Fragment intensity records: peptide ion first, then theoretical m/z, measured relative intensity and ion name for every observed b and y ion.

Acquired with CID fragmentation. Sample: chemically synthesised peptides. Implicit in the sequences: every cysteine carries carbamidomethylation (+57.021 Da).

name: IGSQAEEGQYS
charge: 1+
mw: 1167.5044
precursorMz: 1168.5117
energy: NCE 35
mz: [457.241, 583.236, 586.283, 712.278, 715.326, 772.347, 783.316, 900.406, 911.374, 998.406, 1055.428, 1063.469]
intensity: [1, 2, 8, 8, 17, 7, 6, 46, 4, 5, 1, 100]
ion: ["b5", "y5", "b6", "y6", "b7", "b8", "y7", "b9", "y8", "y9", "y10", "b10"]

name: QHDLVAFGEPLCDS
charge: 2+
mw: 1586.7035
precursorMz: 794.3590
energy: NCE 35
mz: [381.107, 494.192, 547.767, 591.244, 593.304, 604.309, 664.341, 684.324, 720.287, 730.330, 741.838, 777.308, 811.410, 868.431, 924.377, 995.414, 997.474, 1094.482, 1207.611]
intensity: [11, 4, 1, 100, 24, 2, 22, 25, 5, 1, 23, 26, 29, 6, 33, 36, 73, 6, 11]
ion: ["y3", "y4", "b10++", "y5", "b5", "b11++", "b6", "b12++", "y6", "y13++", "b13++", "y7", "b7", "b8", "y8", "y9", "b9", "y10", "b11"]

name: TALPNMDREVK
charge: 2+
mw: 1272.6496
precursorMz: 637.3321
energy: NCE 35
mz: [246.181, 286.176, 494.748, 531.325, 551.290, 586.808, 628.312, 743.339, 777.392, 891.435, 988.488, 1028.483, 1101.572, 1127.551]
intensity: [5, 2, 40, 9, 100, 2, 16, 7, 1, 2, 26, 12, 2, 7]
ion: ["y2", "b3", "y8++", "y4", "y9++", "y10++", "b6", "b7", "y6", "y7", "y8", "b9", "y9", "b10"]

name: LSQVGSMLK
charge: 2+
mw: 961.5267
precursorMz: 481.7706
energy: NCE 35
mz: [147.113, 201.123, 260.197, 329.182, 381.713, 391.237, 425.229, 428.250, 478.269, 535.291, 572.304, 634.359, 703.344, 762.418, 816.428, 849.450]
intensity: [5, 20, 6, 22, 58, 9, 11, 44, 1, 100, 4, 72, 4, 77, 16, 29]
ion: ["y1", "b2", "y2", "b3", "y7++", "y3", "y8++", "b4", "y4", "y5", "b6", "y6", "b7", "y7", "b8", "y8"]

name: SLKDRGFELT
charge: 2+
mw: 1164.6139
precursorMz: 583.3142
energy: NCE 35
mz: [201.123, 233.150, 329.218, 362.192, 402.722, 419.209, 444.245, 467.243, 483.256, 509.261, 523.785, 539.798, 566.282, 600.346, 657.368, 722.383, 804.436, 837.410, 933.479, 965.505, 1046.563]
intensity: [4, 3, 1, 1, 3, 1, 9, 21, 25, 33, 100, 5, 15, 3, 2, 10, 8, 13, 15, 10, 5]
ion: ["b2", "y2", "b3", "y3", "b7++", "y7++", "b4", "b8++", "y8++", "y4", "b9++", "y9++", "y5", "b5", "b6", "y6", "b7", "y7", "b8", "y8", "b9"]

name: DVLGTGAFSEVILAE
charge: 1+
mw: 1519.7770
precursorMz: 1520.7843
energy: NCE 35
mz: [614.314, 760.409, 761.383, 907.477, 977.457, 978.514, 1076.526, 1136.583, 1189.610, 1193.605, 1302.694, 1306.689, 1373.731, 1405.757]
intensity: [11, 11, 21, 5, 26, 37, 68, 11, 100, 11, 84, 5, 84, 5]
ion: ["b7", "y7", "b8", "y8", "b10", "y9", "b11", "y11", "b12", "y12", "b13", "y13", "b14", "y14"]

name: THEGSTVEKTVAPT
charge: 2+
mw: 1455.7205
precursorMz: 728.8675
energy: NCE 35
mz: [217.118, 239.114, 288.155, 368.156, 425.178, 473.266, 485.235, 488.271, 512.210, 535.759, 585.293, 609.814, 613.258, 616.366, 620.812, 669.338, 678.344, 712.326, 745.409, 841.369, 844.477, 945.525, 969.464, 1032.557, 1070.511, 1089.579, 1169.580, 1218.621, 1240.617]
intensity: [17, 6, 12, 7, 1, 2, 2, 2, 7, 3, 8, 8, 6, 7, 43, 30, 8, 17, 7, 11, 5, 5, 8, 3, 3, 10, 35, 13, 100]
ion: ["y2", "b2", "y3", "b3", "b4", "y9++", "b9++", "y5", "b5", "b10++", "b11++", "y12++", "b6", "y6", "b12++", "b13++", "y13++", "b7", "y7", "b8", "y8", "y9", "b9", "y10", "b10", "y11", "b11", "y12", "b12"]

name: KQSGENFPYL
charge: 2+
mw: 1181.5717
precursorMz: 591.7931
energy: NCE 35
mz: [257.161, 295.165, 344.193, 392.218, 396.188, 444.714, 526.246, 530.257, 539.286, 644.300, 653.329, 791.368, 839.393, 888.421, 926.425, 1051.484]
intensity: [2, 6, 3, 85, 3, 18, 34, 8, 13, 11, 4, 100, 3, 4, 6, 11]
ion: ["b2", "y2", "b3", "y3", "b7++", "b8++", "b9++", "b5", "y4", "b6", "y5", "b7", "y7", "b8", "y8", "b9"]

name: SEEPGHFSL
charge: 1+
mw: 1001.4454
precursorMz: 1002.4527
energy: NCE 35
mz: [503.261, 560.283, 637.258, 657.336, 784.326, 786.378, 871.358, 915.421]
intensity: [8, 2, 19, 100, 51, 9, 22, 1]
ion: ["y4", "y5", "b6", "y6", "b7", "y7", "b8", "y8"]

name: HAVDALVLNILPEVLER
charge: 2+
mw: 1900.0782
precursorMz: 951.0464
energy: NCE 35
mz: [308.172, 417.246, 423.199, 494.236, 516.314, 523.803, 580.345, 607.320, 645.357, 706.388, 742.409, 742.927, 819.472, 855.493, 933.515, 968.578, 1046.599, 1082.620, 1159.683, 1195.704, 1294.773, 1385.779, 1407.857, 1478.894, 1484.847, 1593.921, 1597.931, 1692.990, 1726.974]
intensity: [1, 4, 5, 7, 5, 5, 2, 20, 2, 39, 100, 42, 34, 53, 21, 18, 47, 48, 76, 55, 26, 2, 10, 8, 4, 7, 2, 7, 2]
ion: ["b3", "y3", "b4", "b5", "y4", "b10++", "b11++", "b6", "y5", "b7", "y6", "b14++", "b8", "y7", "b9", "y8", "b10", "y9", "b11", "y10", "y11", "b13", "y12", "y13", "b14", "y14", "b15", "y15", "b16"]

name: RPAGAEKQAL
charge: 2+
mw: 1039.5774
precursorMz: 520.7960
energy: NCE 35
mz: [203.139, 254.161, 325.198, 331.198, 355.701, 382.220, 419.730, 442.745, 453.257, 455.249, 459.293, 582.299, 588.335, 710.394, 716.394, 787.431, 838.453, 884.484, 909.490]
intensity: [4, 8, 4, 4, 6, 6, 45, 7, 9, 100, 9, 28, 1, 82, 2, 2, 10, 4, 1]
ion: ["y2", "b2", "b3", "y3", "b7++", "b4", "b8++", "y9++", "b5", "b9++", "y4", "b6", "y5", "b7", "y7", "y8", "b8", "y9", "b9"]

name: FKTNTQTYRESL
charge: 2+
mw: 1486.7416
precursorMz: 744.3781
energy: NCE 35
mz: [276.171, 348.177, 360.687, 377.218, 384.698, 411.211, 448.727, 491.261, 499.251, 504.278, 556.273, 570.793, 592.309, 606.796, 635.315, 667.341, 670.844, 678.831, 720.367, 768.389, 821.415, 896.447, 984.479, 997.495, 1111.538, 1140.580, 1212.585]
intensity: [26, 2, 1, 4, 2, 4, 4, 4, 8, 24, 5, 13, 6, 7, 42, 21, 49, 71, 11, 34, 5, 24, 7, 22, 27, 6, 100]
ion: ["b2", "y3", "b6++", "b3", "y6++", "b7++", "y7++", "b4", "y8++", "y4", "y9++", "b9++", "b5", "y10++", "b10++", "y5", "y11++", "b11++", "b6", "y6", "b7", "y7", "b8", "y8", "y9", "b9", "y10"]

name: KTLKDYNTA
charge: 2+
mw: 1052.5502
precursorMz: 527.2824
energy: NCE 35
mz: [191.103, 230.150, 305.146, 343.234, 375.213, 432.235, 468.209, 471.329, 482.759, 583.236, 586.356, 711.331, 749.419, 824.415, 863.462, 925.463]
intensity: [15, 5, 2, 20, 1, 7, 13, 23, 53, 4, 18, 13, 10, 36, 28, 100]
ion: ["y2", "b2", "y3", "b3", "b6++", "b7++", "y4", "b4", "b8++", "y5", "b5", "y6", "b6", "y7", "b7", "y8"]